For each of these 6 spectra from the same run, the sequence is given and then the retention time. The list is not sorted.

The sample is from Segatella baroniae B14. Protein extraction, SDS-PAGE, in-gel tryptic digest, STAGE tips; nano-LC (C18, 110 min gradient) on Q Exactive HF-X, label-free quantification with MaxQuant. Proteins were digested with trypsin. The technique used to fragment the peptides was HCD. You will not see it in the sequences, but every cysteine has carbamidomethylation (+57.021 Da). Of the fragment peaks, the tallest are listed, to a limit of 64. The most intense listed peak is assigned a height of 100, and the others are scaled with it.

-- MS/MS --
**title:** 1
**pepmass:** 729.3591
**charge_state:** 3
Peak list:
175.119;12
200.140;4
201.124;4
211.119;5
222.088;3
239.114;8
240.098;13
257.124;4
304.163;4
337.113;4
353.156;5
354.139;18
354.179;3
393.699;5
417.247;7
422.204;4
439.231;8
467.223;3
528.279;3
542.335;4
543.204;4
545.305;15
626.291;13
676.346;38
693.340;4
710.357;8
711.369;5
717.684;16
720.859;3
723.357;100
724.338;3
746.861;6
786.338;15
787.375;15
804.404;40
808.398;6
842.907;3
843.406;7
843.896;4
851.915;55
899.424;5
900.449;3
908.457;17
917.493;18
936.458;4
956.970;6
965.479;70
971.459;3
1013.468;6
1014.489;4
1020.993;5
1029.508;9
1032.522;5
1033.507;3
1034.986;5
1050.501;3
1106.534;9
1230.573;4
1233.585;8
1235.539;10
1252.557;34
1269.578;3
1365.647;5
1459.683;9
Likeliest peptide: QQNISRPEGGSDIQMQLER
Probability: 99%
Runners-up: -
Peak labels: 175.119 [y1], 201.124 [int. IS], 239.114 [b2-H2O], 240.098 [b2-NH3], 257.124 [b2], 304.163 [y2], 353.156 [b3-H2O], 354.139 [b3-NH3], 393.699 [y6-H2O²⁺], 417.247 [y3], 467.223 [b4-NH3], 528.279 [y4-NH3], 543.204 [int. PEGGSD], 545.305 [y4], 626.291 [b12-H2O²⁺], 676.346 [y5], 710.357 [b6-NH3], 723.357 [precursor-H2O³⁺], 746.861 [b14-H2O²⁺], 787.375 [y6-NH3], 804.404 [y6], 808.398 [y14²⁺], 842.907 [y15-H2O²⁺], 843.406 [y15-NH3²⁺], 851.915 [y15²⁺], 908.457 [y16²⁺], 917.493 [y7], 936.458 [b8-NH3], 956.970 [y17-NH3²⁺], 965.479 [y17²⁺], 1020.993 [y18-NH3²⁺], 1029.508 [y18²⁺], 1032.522 [y8], 1050.501 [b10-NH3], 1233.585 [y11], 1252.557 [b12-NH3], 1269.578 [b12], 1365.647 [b13-NH3], 1459.683 [y13]
Retention time: 50.5 min

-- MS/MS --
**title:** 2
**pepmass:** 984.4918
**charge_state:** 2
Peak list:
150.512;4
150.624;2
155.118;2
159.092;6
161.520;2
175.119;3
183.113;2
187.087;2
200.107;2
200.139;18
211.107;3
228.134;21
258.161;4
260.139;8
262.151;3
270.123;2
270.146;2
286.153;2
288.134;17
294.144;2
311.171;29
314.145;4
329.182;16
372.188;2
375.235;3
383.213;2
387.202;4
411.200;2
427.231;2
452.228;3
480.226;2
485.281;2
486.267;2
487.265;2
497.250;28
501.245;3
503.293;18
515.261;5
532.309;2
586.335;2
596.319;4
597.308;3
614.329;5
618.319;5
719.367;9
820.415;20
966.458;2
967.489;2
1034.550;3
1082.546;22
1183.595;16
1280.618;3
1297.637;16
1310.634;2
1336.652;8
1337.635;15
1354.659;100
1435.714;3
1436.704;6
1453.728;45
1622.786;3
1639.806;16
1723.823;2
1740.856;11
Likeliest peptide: NITWVGNTVYTTDQLSR
Probability: 99%
Runners-up: -
Peak labels: 159.092 [imm W], 175.119 [y1], 200.139 [a2], 211.107 [b2-NH3], 228.134 [b2], 258.161 [int. WV-CO], 260.139 [int. TW-CO], 262.151 [y2], 270.123 [int. TW-H2O], 286.153 [int. WV], 288.134 [int. TW], 311.171 [b3-H2O], 329.182 [b3], 372.188 [int. VGNT], 375.235 [y3], 387.202 [int. TWV], 485.281 [y4-H2O], 486.267 [y4-NH3], 487.265 [a4], 497.250 [b4-H2O], 503.293 [y4], 515.261 [b4], 586.335 [a5], 596.319 [b5-H2O], 597.308 [b5-NH3], 614.329 [b5], 618.319 [y5], 719.367 [y6], 820.415 [y7], 966.458 [y8-NH3], 1082.546 [y9], 1183.595 [y10], 1280.618 [y11-NH3], 1297.637 [y11], 1336.652 [y12-H2O], 1337.635 [y12-NH3], 1354.659 [y12], 1435.714 [y13-H2O], 1436.704 [y13-NH3], 1453.728 [y13], 1622.786 [y14-NH3], 1639.806 [y14], 1723.823 [y15-NH3], 1740.856 [y15]
Retention time: 67.2 min

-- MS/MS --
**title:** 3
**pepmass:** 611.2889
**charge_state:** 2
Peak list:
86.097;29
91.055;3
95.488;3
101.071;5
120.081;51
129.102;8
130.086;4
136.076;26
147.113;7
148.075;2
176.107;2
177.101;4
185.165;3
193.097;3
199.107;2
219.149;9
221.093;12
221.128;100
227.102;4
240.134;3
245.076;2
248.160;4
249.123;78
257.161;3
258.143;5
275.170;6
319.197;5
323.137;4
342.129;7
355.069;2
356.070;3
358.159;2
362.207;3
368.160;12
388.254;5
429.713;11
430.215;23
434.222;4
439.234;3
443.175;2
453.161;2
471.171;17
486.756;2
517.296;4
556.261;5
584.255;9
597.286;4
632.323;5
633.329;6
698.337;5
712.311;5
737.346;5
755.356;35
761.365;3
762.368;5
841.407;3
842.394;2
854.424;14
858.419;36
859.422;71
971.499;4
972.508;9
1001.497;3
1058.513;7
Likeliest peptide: YGFVGTYDATK
Probability: 90%
Runners-up: -
Peak labels: 120.081 [imm F], 129.102 [y1-H2O], 130.086 [y1-NH3], 136.076 [imm Y], 147.113 [y1], 193.097 [a2], 221.093 [b2], 240.134 [int. VGT-H2O], 248.160 [y2], 258.143 [int. VGT], 319.197 [y3], 368.160 [b3], 434.222 [y4], 597.286 [y5], 698.337 [y6], 737.346 [y7-H2O], 755.356 [y7], 854.424 [y8], 1001.497 [y9], 1058.513 [y10]
Probably co-isolated: TFIPEDEIQK (2+), giving 249.123 [b2], 275.170 [y2], 362.207 [b3], 388.254 [y3], 517.296 [y4], 632.323 [y5], 761.365 [y6], 858.419 [y7], 971.499 [y8]
Retention time: 53.2 min

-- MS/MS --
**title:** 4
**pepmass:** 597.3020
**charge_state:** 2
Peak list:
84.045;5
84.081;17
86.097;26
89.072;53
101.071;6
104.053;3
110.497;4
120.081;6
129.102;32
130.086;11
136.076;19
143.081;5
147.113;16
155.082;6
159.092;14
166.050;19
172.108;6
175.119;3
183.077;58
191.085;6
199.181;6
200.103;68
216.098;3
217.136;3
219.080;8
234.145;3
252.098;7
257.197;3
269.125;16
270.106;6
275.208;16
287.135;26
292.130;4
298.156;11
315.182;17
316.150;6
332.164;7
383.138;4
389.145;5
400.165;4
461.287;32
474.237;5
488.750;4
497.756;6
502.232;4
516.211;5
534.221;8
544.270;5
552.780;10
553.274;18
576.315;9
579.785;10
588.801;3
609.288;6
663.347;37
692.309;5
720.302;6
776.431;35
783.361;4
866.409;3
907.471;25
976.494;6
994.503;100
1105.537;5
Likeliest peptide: AQSMLSDWKK
Probability: 99%
Runners-up: -
Peak labels: 84.045 [imm Q-NH3], 84.081 [imm K-NH3], 86.097 [imm L/I], 101.071 [imm Q], 104.053 [imm M], 129.102 [y1-H2O], 130.086 [y1-NH3], 147.113 [y1], 159.092 [imm W], 172.108 [a2], 183.077 [b2-NH3], 191.085 [int. SM-CO], 200.103 [b2], 216.098 [int. QS], 219.080 [int. SM], 257.197 [y2-H2O], 269.125 [b3-H2O], 270.106 [b3-NH3], 275.208 [y2], 287.135 [b3], 315.182 [int. WK], 316.150 [int. LSD], 332.164 [int. SML], 389.145 [int. SDW], 400.165 [b4-H2O], 461.287 [y3], 488.750 [y8-H2O²⁺], 497.756 [y8²⁺], 502.232 [int. LSDW], 552.780 [y9-H2O²⁺], 553.274 [y9-NH3²⁺], 576.315 [y4], 663.347 [y5], 776.431 [y6], 907.471 [y7], 976.494 [y8-H2O], 994.503 [y8], 1105.537 [y9-NH3]
Retention time: 47.2 min

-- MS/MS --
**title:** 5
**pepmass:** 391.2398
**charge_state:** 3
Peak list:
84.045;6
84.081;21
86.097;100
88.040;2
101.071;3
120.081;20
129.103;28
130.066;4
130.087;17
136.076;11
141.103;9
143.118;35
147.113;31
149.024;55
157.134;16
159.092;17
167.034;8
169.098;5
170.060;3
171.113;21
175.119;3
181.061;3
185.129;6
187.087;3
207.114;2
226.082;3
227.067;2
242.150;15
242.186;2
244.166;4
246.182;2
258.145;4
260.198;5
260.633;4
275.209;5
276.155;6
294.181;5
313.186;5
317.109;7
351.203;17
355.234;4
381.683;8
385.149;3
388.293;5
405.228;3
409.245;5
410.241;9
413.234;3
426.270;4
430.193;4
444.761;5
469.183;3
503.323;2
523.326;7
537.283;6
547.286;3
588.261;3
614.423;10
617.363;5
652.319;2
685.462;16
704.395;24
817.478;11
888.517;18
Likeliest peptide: IGIALSNDLKK
Probability: 99%
Runners-up: -
Peak labels: 84.081 [imm K-NH3], 86.097 [imm L/I], 88.040 [imm D], 129.103 [y1-H2O], 130.087 [y1-NH3], 143.118 [a2], 147.113 [y1], 157.134 [int. IA-CO], 171.113 [b2], 185.129 [int. IA], 242.150 [int. GIA], 242.186 [int. LK], 275.209 [y2], 317.109 [int. SND], 355.234 [b4], 388.293 [y3], 409.245 [y7²⁺], 430.193 [int. LSND], 444.761 [y8²⁺], 503.323 [y4], 617.363 [y5], 704.395 [y6], 817.478 [y7], 888.517 [y8]
Retention time: 51.6 min

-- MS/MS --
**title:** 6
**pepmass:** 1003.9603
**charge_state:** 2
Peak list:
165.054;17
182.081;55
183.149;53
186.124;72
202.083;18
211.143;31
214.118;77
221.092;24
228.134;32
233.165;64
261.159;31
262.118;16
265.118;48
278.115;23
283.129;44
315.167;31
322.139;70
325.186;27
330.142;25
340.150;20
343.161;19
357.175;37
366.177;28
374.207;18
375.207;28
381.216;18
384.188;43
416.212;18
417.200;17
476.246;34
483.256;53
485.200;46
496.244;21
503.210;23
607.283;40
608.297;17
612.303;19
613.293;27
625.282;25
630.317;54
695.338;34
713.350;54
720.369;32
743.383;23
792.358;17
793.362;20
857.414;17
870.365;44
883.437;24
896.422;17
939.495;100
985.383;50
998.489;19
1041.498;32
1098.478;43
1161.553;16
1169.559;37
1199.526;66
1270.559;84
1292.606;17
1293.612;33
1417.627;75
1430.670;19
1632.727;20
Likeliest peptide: FINSQFATLDNMEDYAK
Probability: 99%
Runners-up: -
Peak labels: 233.165 [a2], 261.159 [b2], 315.167 [int. INS], 330.142 [int. NSQ], 343.161 [int. LDN], 375.207 [b3], 381.216 [y3], 496.244 [y4], 625.282 [y5], 870.365 [y7], 985.383 [y8], 1098.478 [y9], 1199.526 [y10], 1270.559 [y11], 1417.627 [y12], 1632.727 [y14]
Retention time: 71.6 min